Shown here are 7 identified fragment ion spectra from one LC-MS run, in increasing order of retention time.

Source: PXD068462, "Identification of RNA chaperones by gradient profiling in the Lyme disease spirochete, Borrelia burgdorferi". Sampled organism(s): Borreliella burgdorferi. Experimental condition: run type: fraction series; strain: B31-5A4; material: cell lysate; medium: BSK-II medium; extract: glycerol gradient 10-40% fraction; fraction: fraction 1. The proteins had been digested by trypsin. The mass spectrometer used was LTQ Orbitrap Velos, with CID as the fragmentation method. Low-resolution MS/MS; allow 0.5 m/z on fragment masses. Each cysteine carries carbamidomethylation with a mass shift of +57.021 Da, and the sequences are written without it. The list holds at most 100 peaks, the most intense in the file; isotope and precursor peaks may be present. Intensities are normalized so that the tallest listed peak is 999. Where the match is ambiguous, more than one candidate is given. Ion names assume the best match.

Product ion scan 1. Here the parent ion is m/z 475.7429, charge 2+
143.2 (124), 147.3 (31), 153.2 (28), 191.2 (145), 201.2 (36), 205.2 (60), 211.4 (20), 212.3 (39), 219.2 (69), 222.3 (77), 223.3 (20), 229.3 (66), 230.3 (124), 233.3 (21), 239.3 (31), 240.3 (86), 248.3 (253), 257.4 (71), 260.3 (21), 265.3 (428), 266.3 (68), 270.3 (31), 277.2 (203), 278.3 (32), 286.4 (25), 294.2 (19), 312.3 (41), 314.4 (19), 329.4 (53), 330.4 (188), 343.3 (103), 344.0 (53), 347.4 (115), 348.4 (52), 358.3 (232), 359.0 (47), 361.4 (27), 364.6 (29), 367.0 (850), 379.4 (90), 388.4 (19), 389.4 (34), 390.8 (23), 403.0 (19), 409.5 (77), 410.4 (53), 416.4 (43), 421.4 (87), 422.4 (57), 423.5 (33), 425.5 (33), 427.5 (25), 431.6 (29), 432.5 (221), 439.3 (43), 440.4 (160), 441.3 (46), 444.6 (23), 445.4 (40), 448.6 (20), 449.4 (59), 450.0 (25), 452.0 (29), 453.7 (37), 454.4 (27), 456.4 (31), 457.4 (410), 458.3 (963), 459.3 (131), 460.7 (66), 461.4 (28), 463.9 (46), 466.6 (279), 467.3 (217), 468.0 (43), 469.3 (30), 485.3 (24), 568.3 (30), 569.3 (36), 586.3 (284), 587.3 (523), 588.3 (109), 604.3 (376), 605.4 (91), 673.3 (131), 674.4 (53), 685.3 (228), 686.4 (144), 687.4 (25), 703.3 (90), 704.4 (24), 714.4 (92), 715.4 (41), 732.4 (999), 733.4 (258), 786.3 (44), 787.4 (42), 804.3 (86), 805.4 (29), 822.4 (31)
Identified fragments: 147.3 -> y1; 191.2 -> a2; 201.2 -> b2-H2O; 219.2 -> b2; 248.3 -> y2; 330.4 -> b3-NH3; 347.4 -> b3; 367.0 -> y6^2; 379.4 -> y3; 432.5 -> y7^2; 457.4 -> b4-H2O; 458.3 -> b4-NH3 or y4-H2O; 466.6 -> p-H2O^2; 586.3 -> y5-H2O; 604.3 -> y5; 605.4 -> y5 isotope; 685.3 -> b6-H2O; 703.3 -> b6; 704.4 -> b6 isotope; 732.4 -> y6; 733.4 -> y6 isotope; 804.3 -> b7; 805.4 -> b7 isotope
Sequence: SMKQPMTK, almost certain

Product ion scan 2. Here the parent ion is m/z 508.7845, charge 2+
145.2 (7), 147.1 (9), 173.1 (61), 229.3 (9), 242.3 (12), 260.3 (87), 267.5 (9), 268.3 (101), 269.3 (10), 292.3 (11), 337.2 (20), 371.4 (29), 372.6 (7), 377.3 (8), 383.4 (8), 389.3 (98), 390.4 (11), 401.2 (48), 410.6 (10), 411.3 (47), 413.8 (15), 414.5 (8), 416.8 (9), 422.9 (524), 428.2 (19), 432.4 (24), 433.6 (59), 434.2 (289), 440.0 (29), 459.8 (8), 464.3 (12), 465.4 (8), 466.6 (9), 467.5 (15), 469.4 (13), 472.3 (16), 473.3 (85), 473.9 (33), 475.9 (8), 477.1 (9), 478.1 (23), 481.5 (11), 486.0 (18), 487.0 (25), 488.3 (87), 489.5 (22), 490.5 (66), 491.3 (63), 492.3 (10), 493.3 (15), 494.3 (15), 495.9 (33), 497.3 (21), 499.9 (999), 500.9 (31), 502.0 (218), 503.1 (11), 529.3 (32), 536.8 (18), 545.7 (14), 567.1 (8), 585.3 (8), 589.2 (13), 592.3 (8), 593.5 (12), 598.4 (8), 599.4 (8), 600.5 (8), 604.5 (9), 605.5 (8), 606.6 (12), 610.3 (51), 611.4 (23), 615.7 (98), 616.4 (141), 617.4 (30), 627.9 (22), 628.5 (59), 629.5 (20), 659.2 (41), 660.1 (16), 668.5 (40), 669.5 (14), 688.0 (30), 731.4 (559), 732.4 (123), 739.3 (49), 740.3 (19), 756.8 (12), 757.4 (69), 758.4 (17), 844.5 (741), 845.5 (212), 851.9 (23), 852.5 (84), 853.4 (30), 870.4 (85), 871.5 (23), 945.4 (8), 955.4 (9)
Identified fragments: 173.1 -> b2; 260.3 -> y2; 268.3 -> b3-H2O; 371.4 -> y3-H2O; 372.6 -> y3-H2O isotope; 389.3 -> y3; 390.4 -> y3 isotope; 401.2 -> b4; 422.9 -> y7^2; 473.3 -> y8^2; 488.3 -> y4; 489.5 -> y4 isotope; 499.9 -> p-H2O^2; 529.3 -> b5; 610.3 -> b6-H2O; 616.4 -> y5; 617.4 -> y5 isotope; 628.5 -> b6; 629.5 -> b6 isotope; 731.4 -> y6; 732.4 -> y6 isotope; 739.3 -> b7-H2O; 740.3 -> b7-H2O isotope; 757.4 -> b7; 758.4 -> b7 isotope; 844.5 -> y7; 845.5 -> y7 isotope; 852.5 -> b8-H2O; 870.4 -> b8; 871.5 -> b8 isotope
Sequence: ATIDQVELK, almost certain

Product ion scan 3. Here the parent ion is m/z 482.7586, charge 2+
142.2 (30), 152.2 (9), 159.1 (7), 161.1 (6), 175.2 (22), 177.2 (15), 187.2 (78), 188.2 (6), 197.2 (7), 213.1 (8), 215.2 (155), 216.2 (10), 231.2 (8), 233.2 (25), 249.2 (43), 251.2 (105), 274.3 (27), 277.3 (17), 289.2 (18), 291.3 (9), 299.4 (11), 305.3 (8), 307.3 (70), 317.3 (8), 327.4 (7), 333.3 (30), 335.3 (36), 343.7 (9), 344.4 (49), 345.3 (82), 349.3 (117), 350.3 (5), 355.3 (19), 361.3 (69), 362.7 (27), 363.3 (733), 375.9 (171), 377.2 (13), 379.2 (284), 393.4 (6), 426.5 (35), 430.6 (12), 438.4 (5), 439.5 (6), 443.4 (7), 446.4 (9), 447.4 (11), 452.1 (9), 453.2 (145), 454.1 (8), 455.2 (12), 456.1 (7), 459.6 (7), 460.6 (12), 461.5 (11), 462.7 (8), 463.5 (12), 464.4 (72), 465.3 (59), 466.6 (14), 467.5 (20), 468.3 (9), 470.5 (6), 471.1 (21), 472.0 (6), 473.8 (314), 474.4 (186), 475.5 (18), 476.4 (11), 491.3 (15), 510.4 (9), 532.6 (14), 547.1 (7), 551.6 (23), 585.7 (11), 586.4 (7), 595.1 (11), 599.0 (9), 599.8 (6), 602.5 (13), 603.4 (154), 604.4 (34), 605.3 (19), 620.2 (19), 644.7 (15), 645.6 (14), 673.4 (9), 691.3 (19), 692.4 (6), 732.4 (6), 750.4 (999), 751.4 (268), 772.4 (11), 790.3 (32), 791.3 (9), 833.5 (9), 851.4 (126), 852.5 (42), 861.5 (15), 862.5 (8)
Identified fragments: 175.2 -> y1; 187.2 -> a2; 215.2 -> b2; 274.3 -> y2; 345.3 -> y3; 375.9 -> y6^2; 426.5 -> y7^2; 473.8 -> p-H2O^2; 474.4 -> y4; 475.5 -> y4 isotope; 603.4 -> y5; 604.4 -> y5 isotope; 750.4 -> y6; 751.4 -> y6 isotope; 790.3 -> b7; 791.3 -> b7 isotope; 851.4 -> y7; 852.5 -> y7 isotope
Sequence: ITFEEAVR, almost certain

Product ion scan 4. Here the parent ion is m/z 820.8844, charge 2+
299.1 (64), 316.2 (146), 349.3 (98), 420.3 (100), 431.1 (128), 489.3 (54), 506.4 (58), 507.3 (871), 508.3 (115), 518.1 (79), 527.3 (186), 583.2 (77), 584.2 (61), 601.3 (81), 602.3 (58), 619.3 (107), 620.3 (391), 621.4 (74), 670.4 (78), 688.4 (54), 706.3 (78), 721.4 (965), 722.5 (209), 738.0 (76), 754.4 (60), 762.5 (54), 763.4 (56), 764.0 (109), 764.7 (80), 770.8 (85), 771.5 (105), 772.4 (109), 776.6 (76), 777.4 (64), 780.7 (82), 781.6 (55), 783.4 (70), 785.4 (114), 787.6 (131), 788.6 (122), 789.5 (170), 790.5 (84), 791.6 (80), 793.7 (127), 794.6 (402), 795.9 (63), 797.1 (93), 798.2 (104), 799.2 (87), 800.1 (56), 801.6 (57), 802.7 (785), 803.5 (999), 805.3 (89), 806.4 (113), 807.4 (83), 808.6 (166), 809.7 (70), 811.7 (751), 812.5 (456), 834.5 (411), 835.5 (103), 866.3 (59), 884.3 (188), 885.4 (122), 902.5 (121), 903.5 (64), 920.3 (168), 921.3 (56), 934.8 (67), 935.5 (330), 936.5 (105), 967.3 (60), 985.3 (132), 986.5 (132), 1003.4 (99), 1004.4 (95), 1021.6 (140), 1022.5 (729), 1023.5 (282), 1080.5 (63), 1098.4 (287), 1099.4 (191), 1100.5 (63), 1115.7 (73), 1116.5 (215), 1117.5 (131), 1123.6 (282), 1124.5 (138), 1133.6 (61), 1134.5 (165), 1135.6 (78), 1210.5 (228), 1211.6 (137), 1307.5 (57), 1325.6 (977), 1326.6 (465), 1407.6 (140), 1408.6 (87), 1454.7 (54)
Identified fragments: 299.1 -> b2-NH3; 316.2 -> b2; 349.3 -> y3; 420.3 -> y4; 431.1 -> b3; 489.3 -> y5-H2O; 507.3 -> y5; 508.3 -> y5 isotope; 518.1 -> b4; 601.3 -> b5-H2O; 619.3 -> b5; 620.3 -> y6; 621.4 -> y6 isotope; 688.4 -> b6-H2O; 706.3 -> b6; 721.4 -> y7; 722.5 -> y7 isotope; 811.7 -> p-H2O^2; 834.5 -> y8; 835.5 -> y8 isotope; 902.5 -> b8-H2O; 903.5 -> b8-H2O isotope; 920.3 -> b8; 921.3 -> b8 isotope; 935.5 -> y9; 936.5 -> y9 isotope; 1003.4 -> b9-H2O; 1021.6 -> b9; 1022.5 -> y10; 1023.5 -> y10 isotope; 1116.5 -> b10-H2O; 1117.5 -> b10-H2O isotope; 1123.6 -> y11; 1124.5 -> y11 isotope; 1134.5 -> b10; 1135.6 -> b10 isotope; 1210.5 -> y12; 1211.6 -> y12 isotope; 1325.6 -> y13; 1326.6 -> y13 isotope; 1407.6 -> b13; 1408.6 -> b13 isotope; 1454.7 -> y14
Sequence: WEDSTSTLTISADSK, almost certain

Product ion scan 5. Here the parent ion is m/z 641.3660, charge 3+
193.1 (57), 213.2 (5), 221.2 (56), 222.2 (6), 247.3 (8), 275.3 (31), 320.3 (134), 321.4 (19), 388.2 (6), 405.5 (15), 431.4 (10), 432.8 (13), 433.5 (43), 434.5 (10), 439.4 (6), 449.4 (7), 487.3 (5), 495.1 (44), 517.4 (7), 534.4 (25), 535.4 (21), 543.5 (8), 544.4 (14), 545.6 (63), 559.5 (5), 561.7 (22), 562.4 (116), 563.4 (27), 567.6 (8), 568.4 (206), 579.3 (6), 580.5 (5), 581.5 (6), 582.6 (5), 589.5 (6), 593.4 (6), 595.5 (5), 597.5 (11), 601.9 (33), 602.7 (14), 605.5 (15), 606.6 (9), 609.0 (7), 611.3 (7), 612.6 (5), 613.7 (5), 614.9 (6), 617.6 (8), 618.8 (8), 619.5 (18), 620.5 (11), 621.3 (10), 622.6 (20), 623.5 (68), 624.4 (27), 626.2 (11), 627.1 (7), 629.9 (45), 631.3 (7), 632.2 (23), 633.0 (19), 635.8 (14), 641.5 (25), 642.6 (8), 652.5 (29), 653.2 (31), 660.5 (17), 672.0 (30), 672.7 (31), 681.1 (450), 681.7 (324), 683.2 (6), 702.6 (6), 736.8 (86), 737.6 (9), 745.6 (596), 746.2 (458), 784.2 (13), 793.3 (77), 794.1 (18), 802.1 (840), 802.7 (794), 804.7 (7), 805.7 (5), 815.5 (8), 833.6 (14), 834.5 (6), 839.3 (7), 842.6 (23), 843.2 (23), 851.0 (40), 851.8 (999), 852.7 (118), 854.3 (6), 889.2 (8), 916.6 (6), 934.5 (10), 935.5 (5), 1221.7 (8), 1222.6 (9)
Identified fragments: 193.1 -> a2; 221.2 -> b2; 320.3 -> b3; 433.5 -> b4; 434.5 -> b4 isotope; 534.4 -> a5; 545.6 -> y10^2; 562.4 -> b5; 563.4 -> b5 isotope; 601.9 -> y11^2; 632.2 -> b12^2; 652.5 -> y12^2; 672.0 -> y13-H2O^2; 681.1 -> y13^2; 736.8 -> y14-H2O^2; 745.6 -> y14^2; 793.3 -> y15-H2O^2; 802.1 -> y15^2; 851.8 -> y16^2
Sequence: GYVLEGTLTAEKTTLVVK, almost certain

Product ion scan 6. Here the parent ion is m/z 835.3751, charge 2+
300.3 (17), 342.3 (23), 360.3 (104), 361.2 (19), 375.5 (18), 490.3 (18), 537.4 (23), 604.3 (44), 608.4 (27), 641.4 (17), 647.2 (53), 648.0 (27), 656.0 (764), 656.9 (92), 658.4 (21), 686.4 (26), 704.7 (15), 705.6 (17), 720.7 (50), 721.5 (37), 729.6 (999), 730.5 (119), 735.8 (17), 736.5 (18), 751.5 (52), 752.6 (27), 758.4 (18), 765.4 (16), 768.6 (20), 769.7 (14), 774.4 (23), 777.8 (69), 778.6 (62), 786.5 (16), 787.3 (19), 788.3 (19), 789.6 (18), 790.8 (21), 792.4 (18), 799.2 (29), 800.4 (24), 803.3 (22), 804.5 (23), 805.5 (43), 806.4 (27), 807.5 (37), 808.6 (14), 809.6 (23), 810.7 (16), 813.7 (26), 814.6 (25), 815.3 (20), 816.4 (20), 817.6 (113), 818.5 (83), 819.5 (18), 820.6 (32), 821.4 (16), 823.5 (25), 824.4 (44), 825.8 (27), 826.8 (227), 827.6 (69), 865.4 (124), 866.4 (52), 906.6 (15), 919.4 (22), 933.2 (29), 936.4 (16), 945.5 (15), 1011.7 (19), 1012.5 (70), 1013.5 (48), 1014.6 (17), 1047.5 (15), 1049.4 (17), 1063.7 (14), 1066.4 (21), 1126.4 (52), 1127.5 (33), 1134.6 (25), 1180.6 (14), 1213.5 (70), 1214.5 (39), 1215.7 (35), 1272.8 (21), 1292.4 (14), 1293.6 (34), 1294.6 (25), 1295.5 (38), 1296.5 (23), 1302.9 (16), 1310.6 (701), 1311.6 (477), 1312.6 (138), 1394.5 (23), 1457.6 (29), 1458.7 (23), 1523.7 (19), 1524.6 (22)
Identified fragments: 360.3 -> b3; 361.2 -> b3 isotope; 604.3 -> y5; 656.0 -> y11^2; 658.4 -> b6; 729.6 -> y12^2; 751.5 -> y6; 752.6 -> y6 isotope; 865.4 -> y7; 866.4 -> y7 isotope; 919.4 -> b8; 1012.5 -> y8; 1013.5 -> y8 isotope; 1066.4 -> b9; 1126.4 -> y9; 1127.5 -> y9 isotope; 1213.5 -> y10; 1214.5 -> y10 isotope; 1293.6 -> y11-NH3; 1294.6 -> y11-NH3 isotope; 1295.5 -> b11; 1296.5 -> b11 isotope; 1310.6 -> y11; 1311.6 -> y11 isotope; 1394.5 -> b12; 1457.6 -> y12; 1458.7 -> y12 isotope; 1523.7 -> b13; 1524.6 -> b13 isotope
Sequence: DPFPSNFNFNDVEK, almost certain

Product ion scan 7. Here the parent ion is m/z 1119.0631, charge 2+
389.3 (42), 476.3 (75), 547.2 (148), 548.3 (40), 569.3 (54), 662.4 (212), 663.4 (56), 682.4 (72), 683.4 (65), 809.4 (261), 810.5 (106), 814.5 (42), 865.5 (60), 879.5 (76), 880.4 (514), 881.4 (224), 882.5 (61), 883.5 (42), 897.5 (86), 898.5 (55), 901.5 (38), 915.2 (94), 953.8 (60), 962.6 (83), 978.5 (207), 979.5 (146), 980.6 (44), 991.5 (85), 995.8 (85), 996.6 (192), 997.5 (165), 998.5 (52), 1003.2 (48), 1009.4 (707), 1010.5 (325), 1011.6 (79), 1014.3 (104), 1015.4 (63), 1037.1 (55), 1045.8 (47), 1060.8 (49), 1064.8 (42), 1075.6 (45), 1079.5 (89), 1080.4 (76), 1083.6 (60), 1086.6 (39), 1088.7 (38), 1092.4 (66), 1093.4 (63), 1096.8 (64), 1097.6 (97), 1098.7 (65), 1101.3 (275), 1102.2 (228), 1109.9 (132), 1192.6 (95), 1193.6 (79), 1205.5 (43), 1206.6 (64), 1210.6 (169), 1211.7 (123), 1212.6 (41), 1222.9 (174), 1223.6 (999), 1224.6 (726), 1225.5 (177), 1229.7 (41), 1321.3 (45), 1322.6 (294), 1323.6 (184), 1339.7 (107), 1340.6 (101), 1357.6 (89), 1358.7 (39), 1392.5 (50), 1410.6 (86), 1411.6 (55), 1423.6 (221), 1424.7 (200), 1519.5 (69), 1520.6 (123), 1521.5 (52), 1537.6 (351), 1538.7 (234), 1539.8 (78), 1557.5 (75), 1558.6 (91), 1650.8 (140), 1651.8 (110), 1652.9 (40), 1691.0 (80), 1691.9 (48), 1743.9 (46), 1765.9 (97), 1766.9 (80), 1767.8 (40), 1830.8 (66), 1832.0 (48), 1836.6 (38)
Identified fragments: 389.3 -> y3; 476.3 -> y4; 547.2 -> y5; 548.3 -> y5 isotope; 569.3 -> b6-H2O; 682.4 -> b7-H2O; 809.4 -> y7; 810.5 -> y7 isotope; 814.5 -> b8; 880.4 -> y8; 881.4 -> y8 isotope; 897.5 -> b9-H2O; 962.6 -> y18^2; 991.5 -> y9-H2O; 996.6 -> b10-H2O; 1009.4 -> y9; 1010.5 -> y9 isotope; 1097.6 -> b11-H2O; 1098.7 -> b11-H2O isotope; 1109.9 -> p-H2O^2; 1205.5 -> y11-H2O; 1210.6 -> b12-H2O; 1211.7 -> b12-H2O isotope; 1223.6 -> y11; 1224.6 -> y11 isotope; 1322.6 -> y12; 1323.6 -> y12 isotope; 1339.7 -> b13-H2O; 1357.6 -> b13; 1358.7 -> b13 isotope; 1423.6 -> y13; 1424.7 -> y13 isotope; 1520.6 -> y14-NH3; 1521.5 -> y14-NH3 isotope; 1537.6 -> y14; 1538.7 -> y14 isotope; 1650.8 -> y15; 1651.8 -> y15 isotope; 1743.9 -> b17-H2O; 1765.9 -> y16; 1766.9 -> y16 isotope; 1830.8 -> b18-H2O
Sequence: LTVSADLNTVTLEAFDASNQK, almost certain